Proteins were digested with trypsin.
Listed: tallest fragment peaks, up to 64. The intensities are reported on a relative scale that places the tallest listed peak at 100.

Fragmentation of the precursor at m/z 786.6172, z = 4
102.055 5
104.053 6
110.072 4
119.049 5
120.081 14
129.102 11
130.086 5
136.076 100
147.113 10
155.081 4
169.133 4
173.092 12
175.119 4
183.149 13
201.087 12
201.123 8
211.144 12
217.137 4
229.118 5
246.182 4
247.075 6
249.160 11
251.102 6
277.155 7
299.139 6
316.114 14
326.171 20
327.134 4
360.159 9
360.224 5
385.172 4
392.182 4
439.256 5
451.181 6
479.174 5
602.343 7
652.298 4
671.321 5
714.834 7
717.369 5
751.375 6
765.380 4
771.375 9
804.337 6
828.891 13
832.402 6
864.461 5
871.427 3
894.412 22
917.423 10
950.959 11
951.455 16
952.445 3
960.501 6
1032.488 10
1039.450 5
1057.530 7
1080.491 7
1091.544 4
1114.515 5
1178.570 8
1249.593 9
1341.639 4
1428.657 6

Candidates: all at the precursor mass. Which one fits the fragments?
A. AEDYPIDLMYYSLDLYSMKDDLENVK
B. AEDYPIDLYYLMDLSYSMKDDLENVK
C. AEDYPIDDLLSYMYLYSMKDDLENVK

AEDYPIDLYYLMDLSYSMKDDLENVK, option B. Matched b and y ions per candidate: 16 for A, 24 for B and 15 for C.

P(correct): 0.99
Peak annotations: {"147.113": "y1", "246.182": "y2", "360.224": "y3", "602.343": "y5", "717.369": "y6", "832.402": "y7", "960.501": "y8", "1091.544": "y9", "1178.570": "y10", "1341.639": "y11", "671.321": "y11^2+", "1428.657": "y12", "714.834": "y12^2+", "771.375": "y13^2+", "828.891": "y14^2+", "894.412": "y15^2+", "950.959": "y16^2+", "1032.488": "y17^2+", "201.087": "b2", "316.114": "b3", "479.174": "b4", "804.337": "b7", "917.423": "b8", "1080.491": "b9", "129.102": "y1-H2O", "130.086": "y1-NH3", "173.092": "a2", "451.181": "a4", "183.149": "int PI-CO", "201.123": "int LS", "211.144": "int PI", "229.118": "int ID", "247.075": "int MD", "249.160": "int LY-CO", "251.102": "int SY", "277.155": "int LY", "299.139": "int YY-CO", "326.171": "int PID", "327.134": "int YY", "360.159": "int LMD", "392.182": "int DLY", "439.256": "int PIDL", "765.380": "int PIDLYY", "102.055": "Imm-E", "104.053": "Imm-M", "136.076": "Imm-Y", "951.455": "y16^2+ M+1"}